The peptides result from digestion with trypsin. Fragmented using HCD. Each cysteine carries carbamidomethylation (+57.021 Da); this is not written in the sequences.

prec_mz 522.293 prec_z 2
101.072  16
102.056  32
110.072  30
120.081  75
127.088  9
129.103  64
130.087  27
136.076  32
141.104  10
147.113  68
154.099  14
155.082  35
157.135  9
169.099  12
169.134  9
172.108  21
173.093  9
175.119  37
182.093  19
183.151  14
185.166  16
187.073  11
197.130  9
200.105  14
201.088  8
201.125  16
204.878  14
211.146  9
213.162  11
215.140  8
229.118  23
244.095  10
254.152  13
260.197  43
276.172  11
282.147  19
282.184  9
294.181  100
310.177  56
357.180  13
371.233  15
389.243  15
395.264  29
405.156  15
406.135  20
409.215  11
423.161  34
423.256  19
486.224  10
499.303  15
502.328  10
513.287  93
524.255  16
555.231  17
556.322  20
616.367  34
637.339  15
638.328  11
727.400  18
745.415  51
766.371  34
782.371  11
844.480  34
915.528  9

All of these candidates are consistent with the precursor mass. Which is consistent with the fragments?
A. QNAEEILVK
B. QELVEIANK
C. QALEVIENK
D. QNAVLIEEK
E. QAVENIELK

E. Ion types: b and y; matched: 2 for A, 2 for B, 4 for C, 2 for D and 9 for E.

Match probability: 99%
Fragment assignments: a(1) 101.072, imm(E) 102.056, y(1)-H2O 129.103, y(1)-NH3 130.087, y(1) 147.113, a(2) 172.108, b(2)-H2O 182.093, b(2) 200.105, y(2) 260.197, b(3)-NH3 282.147, int(ENI) 357.180, y(3)-H2O 371.233, y(3) 389.243, int(ENIE) 486.224, y(4) 502.328, parent-H2O^2 513.287, b(5)-H2O 524.255, y(5) 616.367, b(6)-H2O 637.339, b(6)-NH3 638.328, y(6)-H2O 727.400, y(6) 745.415, b(7)-H2O 766.371, y(7) 844.480, y(8) 915.528